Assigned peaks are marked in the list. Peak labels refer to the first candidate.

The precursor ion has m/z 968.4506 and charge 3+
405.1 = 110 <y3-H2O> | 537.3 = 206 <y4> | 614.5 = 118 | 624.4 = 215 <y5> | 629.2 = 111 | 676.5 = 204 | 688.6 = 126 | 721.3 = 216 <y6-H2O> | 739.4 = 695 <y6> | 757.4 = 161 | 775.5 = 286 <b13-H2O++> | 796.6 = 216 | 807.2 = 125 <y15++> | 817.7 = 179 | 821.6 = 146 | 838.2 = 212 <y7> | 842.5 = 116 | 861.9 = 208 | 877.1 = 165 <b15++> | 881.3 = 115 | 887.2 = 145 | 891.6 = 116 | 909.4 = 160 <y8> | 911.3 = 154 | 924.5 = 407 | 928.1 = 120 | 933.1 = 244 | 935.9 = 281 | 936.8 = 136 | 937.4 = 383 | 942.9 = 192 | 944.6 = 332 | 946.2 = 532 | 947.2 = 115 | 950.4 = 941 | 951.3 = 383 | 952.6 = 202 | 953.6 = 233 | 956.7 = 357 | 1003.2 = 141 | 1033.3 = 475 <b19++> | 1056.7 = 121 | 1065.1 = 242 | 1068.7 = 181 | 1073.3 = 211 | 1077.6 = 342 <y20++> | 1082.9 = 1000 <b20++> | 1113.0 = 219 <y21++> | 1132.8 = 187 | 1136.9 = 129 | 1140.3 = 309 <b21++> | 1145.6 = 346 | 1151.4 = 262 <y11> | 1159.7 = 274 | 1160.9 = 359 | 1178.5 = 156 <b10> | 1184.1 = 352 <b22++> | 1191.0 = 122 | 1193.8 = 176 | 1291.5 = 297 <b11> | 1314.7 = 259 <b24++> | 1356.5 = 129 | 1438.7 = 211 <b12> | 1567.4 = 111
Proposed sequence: ILYEC(cam)APM(ox)ALIFENAGGQAVDSNM(ox)TR (prob. 0.99)
Modified residues: carbamidomethylation on C5, oxidation on M8 and oxidation on M24
Error: +0.0 ppm
Share of listed intensity explained: 39%
Backbone bonds with an ion: 12 of 25
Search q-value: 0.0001
Precursor neutral mass: 2902.330 Da
Order not shown by the fragments: I1-C5, P7-L10, E13-A15, G16-Q18, N23-M24, T25-R26

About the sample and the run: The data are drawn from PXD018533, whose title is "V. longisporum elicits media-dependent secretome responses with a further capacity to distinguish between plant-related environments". The sample was prepared from Verticillium longisporum. Sample conditions: strain: Vl43; material: culture supernatant (exoproteome); medium: simulated xylem medium; time: 4 days in test medium after 4 days pre-culture. The proteins had been digested by trypsin. Acquisition details: instrument LTQ Orbitrap Velos, fragmentation CID. Expect fragment mass errors of up to 0.5 m/z.